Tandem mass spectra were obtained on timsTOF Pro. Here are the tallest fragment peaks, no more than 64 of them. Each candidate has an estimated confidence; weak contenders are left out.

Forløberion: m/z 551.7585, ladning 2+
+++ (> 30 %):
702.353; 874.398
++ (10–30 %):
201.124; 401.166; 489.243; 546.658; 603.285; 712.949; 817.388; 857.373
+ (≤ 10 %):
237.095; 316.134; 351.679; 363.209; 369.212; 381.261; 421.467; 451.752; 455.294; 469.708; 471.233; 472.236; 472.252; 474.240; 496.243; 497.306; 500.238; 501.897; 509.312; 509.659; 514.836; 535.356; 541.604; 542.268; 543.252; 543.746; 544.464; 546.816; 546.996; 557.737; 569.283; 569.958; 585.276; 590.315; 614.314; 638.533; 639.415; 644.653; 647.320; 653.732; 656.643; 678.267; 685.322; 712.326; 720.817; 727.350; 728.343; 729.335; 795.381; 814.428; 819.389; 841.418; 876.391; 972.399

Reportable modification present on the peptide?
No modifications to list.

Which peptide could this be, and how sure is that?
DIGDVNRANE
Confidence: near certain, 99%

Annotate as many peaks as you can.
201.124 [a2], 351.679 [y6²⁺], 401.166 [b4], 471.233 [y4-H2O], 489.243 [y4], 500.238 [b5], 543.252 [prec-NH3²⁺], 585.276 [y5-H2O], 603.285 [y5], 685.322 [y6-NH3], 702.353 [y6], 817.388 [y7], 841.418 [b8], 857.373 [y8-NH3], 874.398 [y8]

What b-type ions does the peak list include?
b4, b5 and b8.

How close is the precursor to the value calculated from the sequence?
We calculate m/z 551.7598, so the error is -2.4 ppm.

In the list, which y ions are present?
y4, y5, y6, y7 and y8.

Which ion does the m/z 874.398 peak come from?
At m/z 874.398: y8, corresponding to the last 8 residues (GDVNRANE), charge 1+.